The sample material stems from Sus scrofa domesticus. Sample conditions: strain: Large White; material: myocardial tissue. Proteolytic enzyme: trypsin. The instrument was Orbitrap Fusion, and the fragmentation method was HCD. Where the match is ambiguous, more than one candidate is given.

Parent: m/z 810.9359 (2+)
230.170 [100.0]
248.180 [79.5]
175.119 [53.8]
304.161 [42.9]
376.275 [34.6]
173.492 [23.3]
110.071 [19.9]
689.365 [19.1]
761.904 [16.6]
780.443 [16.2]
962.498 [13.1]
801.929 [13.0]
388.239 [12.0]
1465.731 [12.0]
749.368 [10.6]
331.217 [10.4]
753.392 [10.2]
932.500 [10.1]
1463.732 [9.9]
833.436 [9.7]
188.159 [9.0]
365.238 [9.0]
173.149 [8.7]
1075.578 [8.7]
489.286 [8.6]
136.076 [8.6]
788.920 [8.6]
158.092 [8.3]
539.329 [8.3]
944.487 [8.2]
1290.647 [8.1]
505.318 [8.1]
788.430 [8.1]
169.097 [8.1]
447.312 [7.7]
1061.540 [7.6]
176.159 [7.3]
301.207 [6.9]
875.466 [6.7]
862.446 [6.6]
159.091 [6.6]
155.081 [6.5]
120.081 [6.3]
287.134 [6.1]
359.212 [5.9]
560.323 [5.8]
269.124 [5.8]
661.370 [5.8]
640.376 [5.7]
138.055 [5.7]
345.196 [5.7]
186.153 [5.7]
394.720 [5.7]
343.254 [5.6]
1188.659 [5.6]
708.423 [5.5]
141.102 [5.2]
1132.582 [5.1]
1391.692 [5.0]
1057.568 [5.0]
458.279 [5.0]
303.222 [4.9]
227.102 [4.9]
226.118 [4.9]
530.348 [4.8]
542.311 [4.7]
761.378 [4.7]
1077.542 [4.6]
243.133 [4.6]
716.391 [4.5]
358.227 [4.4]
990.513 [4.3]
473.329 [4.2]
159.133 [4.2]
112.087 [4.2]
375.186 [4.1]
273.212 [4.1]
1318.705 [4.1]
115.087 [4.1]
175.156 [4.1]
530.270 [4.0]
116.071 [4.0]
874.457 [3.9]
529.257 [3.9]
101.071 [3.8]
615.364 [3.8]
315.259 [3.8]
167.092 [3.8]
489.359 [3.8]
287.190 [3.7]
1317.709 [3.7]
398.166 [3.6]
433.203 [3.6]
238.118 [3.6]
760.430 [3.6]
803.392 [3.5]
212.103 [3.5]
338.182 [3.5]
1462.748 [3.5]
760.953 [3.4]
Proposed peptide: (+229.16)-TGTAEVSSILEER - confident, 99%
Mods: a TMT 6/10/11-plex tag on the N-terminus; Chemical formula: C65[13C]4H118N17[15N]O26; Precursor error: +0.2 ppm; Matched intensity: 43%; Cleavages seen: 12 of 12; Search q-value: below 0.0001; Measured neutral mass: 1619.857 Da; Order taken from the database: none
Peak labels: 112.09 = Imm-R-NH3 | 158.09 = y1-NH3 | 175.12 = y1 | 230.17 = whole tag | 287.13 = y2-NH3 | 303.22 = a1 | 304.16 = y2 | 331.22 = b1 | 388.24 = b2 | 433.20 = y3 | 489.29 = b3 | 529.26 = y4-NH3 | 542.31 = b4-H2O | 560.32 = b4 | 661.37 = a5 | 689.37 = b5 | 788.43 = b6 | 801.93 = precursor-H2O 2+ | 833.44 = y7 | 875.47 = b7 | 932.50 = y8 | 944.49 = b8-H2O | 962.50 = b8 | 1057.57 = b9-H2O | 1061.54 = y9 | 1075.58 = b9 | 1132.58 = y10 | 1188.66 = b10 | 1290.65 = y12 | 1317.71 = b11 | 1318.71 = b11 isotope